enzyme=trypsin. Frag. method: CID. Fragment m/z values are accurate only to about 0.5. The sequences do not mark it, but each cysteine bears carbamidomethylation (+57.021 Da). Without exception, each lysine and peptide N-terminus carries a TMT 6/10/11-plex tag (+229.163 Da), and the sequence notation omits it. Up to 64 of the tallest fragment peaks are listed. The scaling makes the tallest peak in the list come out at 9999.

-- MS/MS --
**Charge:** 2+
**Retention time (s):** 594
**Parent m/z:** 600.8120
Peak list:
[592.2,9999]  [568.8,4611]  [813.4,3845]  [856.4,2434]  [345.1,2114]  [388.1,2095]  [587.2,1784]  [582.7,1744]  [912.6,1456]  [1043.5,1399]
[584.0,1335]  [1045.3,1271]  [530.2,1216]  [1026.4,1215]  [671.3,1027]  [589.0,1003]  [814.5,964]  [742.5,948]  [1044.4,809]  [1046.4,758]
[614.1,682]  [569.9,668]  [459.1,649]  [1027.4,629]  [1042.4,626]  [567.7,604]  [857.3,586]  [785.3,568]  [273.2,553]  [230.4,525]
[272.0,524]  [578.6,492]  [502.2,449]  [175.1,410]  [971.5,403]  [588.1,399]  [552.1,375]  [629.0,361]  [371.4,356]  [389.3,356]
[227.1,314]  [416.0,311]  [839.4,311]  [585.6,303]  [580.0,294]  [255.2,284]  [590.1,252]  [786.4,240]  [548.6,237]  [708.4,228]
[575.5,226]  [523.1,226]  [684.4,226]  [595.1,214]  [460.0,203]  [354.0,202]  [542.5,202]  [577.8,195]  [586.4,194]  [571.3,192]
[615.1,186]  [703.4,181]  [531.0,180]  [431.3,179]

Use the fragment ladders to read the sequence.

The precursor is at m/z 600.8120, its charge is 2+, and its neutral mass is 1199.609 Da.

y ions in order from the C-terminus, measured from water plus a proton (19.018):
y1 175.1: +156.1 = R
y3 388.1: +213.0 = a mass that would fit G + R, or N + V
y5 614.1: +226.0 = a mass that would fit E + P, or L/I + L/I
y6 671.3: +57.2 = G
y7 742.5: +71.2 = A
y8 856.4: +113.9 = N
Going from the last y ion to the whole peptide (MH+): 344.2 = D with the terminal +229.16

b ladder (N-terminus first), start = proton (1.007):
b1 345.1: +344.1 = D with the terminal +229.16
b2 459.1: +114.0 = N
b3 530.2: +71.1 = A
b4 587.2: +57.0 = G
b5 684.4: +97.2 = P
b6 813.4: +129.0 = E
b7 912.6: +99.2 = V
b8 1026.4: +113.8 = N
From: last b ion; to: whole peptide (MH+ - H2O); difference: 156.2 = R

Sequence matched: DNAGPEVNR (theoretical mass 1199.610 Da).

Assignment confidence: 99%
Fragment assignments:
y1 175.1
y2-NH3 272.0
b1 345.1
y3 388.1
y3+i 389.3
b2 459.1
b2+i 460.0
a3 502.2
b3 530.2
b3+i 531.0
b4 587.2
b4+i 588.1
p-H2O^2 592.2
y5 614.1
y5+i 615.1
y6 671.3
b5 684.4
y7 742.5
b6 813.4
b6+i 814.5
y8-NH3 839.4
y8 856.4
y8+i 857.3
b7 912.6
b8 1026.4
b8+i 1027.4